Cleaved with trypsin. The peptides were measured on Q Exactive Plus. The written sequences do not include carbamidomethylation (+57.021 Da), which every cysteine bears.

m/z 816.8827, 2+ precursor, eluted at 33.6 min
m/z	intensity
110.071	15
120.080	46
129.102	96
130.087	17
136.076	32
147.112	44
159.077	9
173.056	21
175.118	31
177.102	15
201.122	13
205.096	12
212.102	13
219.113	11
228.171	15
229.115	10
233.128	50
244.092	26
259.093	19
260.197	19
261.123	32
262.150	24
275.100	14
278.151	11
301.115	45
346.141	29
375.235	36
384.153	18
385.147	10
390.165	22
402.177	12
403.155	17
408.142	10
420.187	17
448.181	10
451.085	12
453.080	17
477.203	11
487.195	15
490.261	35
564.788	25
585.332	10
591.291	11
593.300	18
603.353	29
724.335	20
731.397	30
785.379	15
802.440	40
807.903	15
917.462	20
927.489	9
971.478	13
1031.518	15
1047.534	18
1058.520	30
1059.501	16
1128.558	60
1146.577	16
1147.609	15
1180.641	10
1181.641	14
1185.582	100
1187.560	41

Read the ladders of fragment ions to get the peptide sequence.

With m/z 816.8827 and charge 2+, the precursor has a neutral mass of 1631.751 Da.

y ladder as read from the C-terminus, with water plus a proton (19.018) as the base:
y1 175.118: +156.100 = R
y2 262.150: +87.032 = S
y3 375.235: +113.085 = L/I
y4 490.261: +115.026 = D
y5 603.353: +113.092 = L/I
y6 731.397: +128.044 = Q
y7 802.440: +71.043 = A
y8 917.462: +115.022 = D
y9 1031.518: +114.056 = N
y10 1128.558: +97.040 = P
y11 1185.582: +57.024 = G
Going from the last y ion to the whole peptide (MH+): 447.18 = a gap (residues unknown)

From the N-terminus, the b series, with one proton (1.007) as its origin:
b2 173.056: +172.049 = tentatively D + G, order unknown
b3 244.092: +71.036 = A
b4 301.115: +57.023 = G
b5 448.181: +147.066 = F

So far the sequence reads [172.049]AGFGPNDAQLDLSR, with masses in place of the unread parts. Any L could be I.

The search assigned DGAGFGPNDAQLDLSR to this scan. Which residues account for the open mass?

DG accounts for the 172.049 gap (calc. 172.048).
The whole peptide comes to 1631.754 Da, against 1631.751 measured.

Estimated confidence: 0.99
Interpreted peaks: 175.118 (y1 +R); 262.150 (y2 +S); 375.235 (y3 +L); 490.261 (y4 +D); 603.353 (y5 +L); 731.397 (y6 +Q); 802.440 (y7 +A); 917.462 (y8 +D); 1031.518 (y9 +N); 1128.558 (y10 +P); 564.788 (y10++); 1185.582 (y11 +G); 593.300 (y11++); 173.056 (b2 +DG); 244.092 (b3 +A); 301.115 (b4 +G); 448.181 (b5 +F); 585.332 (y5-H2O); 487.195 (b6-H2O); 420.187 (a5); 177.102 (int GF-CO); 201.122 (int LS); 205.096 (int GF); 212.102 (int PN); 384.153 (int GPND); 120.080 (Imm-F)